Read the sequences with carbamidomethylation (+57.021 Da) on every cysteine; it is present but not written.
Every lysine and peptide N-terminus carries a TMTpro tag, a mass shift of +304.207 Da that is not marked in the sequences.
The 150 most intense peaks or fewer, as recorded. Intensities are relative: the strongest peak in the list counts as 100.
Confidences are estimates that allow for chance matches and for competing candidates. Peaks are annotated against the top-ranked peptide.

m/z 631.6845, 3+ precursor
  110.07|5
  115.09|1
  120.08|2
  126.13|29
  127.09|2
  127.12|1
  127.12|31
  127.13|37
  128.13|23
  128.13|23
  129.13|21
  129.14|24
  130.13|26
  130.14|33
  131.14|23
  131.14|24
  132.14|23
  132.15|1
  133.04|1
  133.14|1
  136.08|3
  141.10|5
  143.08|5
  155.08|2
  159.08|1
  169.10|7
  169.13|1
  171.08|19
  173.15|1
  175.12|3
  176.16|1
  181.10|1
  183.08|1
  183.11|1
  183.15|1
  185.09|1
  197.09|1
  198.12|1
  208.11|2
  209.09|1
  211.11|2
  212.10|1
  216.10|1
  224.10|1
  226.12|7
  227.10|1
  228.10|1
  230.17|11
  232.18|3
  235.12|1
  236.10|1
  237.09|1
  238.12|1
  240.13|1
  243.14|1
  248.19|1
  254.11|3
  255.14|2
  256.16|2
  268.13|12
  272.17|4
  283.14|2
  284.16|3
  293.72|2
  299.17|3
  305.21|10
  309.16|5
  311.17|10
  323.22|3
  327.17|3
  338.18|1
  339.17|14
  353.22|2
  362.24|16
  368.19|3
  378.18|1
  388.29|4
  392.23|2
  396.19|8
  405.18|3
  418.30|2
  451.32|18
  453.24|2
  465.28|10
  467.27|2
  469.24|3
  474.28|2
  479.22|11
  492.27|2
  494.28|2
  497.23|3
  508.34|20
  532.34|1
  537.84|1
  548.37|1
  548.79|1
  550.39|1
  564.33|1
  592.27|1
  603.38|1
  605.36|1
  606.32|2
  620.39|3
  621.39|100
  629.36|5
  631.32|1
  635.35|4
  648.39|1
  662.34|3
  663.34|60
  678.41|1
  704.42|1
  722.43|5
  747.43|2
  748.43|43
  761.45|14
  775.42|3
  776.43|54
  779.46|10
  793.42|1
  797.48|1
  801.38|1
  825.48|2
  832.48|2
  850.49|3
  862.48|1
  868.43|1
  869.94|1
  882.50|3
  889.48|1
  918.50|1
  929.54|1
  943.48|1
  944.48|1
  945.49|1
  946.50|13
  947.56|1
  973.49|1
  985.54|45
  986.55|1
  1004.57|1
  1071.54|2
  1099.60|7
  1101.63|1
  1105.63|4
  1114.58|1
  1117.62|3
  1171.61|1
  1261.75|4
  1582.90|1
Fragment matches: 621.39 y3, 663.34 b4, 776.43 b5, 748.43 a5, 127.13 reporter, 130.14 reporter, 127.12 reporter, 126.13 reporter, 130.13 reporter, 129.14 reporter, 131.14 reporter, 131.14 reporter, 128.13 reporter, 128.13 reporter, 132.14 reporter, 129.13 reporter, 508.34 y2, 171.08 internal-P[+15.9949]G, 451.32 y1, 362.24 b1, 339.17 internal-P[+15.9949]GPA, 761.45 y5-H2O, 946.50 b7, 268.13 internal-P[+15.9949]GP, 779.46 y5, 465.28 a2, 305.21 tag ion, 396.19 internal-P[+15.9949]GPAG, 1099.60 y9-H2O, 169.10 internal-PA, 226.12 internal-GPA, 722.43 y4, 141.10 internal-PA-CO, 143.08 internal-P[+15.9949]G-CO, 635.35 a4, 327.17 internal-PAGT, 497.23 internal-P[+15.9949]GPAGT, 850.49 y6, 1117.62 y9, 494.28 y8-NH3²⁺, 155.08 internal-GP, 606.32 b3, 283.14 internal-GPAG, 474.28 y7²⁺, 127.09 internal-GP-CO, 832.48 y6-H2O, 704.42 y4-H2O, 603.38 y3-H2O, 889.48 b6, 1004.57 y8, 929.54 y7-H2O, 159.08 internal-GT, 132.15 reporter, 127.12 reporter, 918.50 a7, 1171.61 b10, 1114.58 b9, 133.14 reporter
Peptide: GMP[+15.9949]GLP[+15.9949]GPAGTP[+15.9949]GK, probability 0.75; else GM[+15.9949]PGLP[+15.9949]GPAGTP[+15.9949]GK, probability 0.15
Protein: Collagen alpha-2(V) chain (Col5a2, Q3U962)
Location: 1003-1016
Organism: Mus musculus
Neutral mass: 1892.032 Da

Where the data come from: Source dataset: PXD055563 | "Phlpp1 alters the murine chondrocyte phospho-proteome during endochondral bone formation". The sample comes from Mus musculus. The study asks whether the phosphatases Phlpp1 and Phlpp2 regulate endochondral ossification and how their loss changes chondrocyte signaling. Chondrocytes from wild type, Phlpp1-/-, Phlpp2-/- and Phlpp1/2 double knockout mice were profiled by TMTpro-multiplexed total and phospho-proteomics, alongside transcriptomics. Sample conditions: material: chondrocytes; extract: total protein (unenriched); fraction: 11. Proteolytic enzyme: trypsin. Data acquired on Orbitrap Fusion Lumos.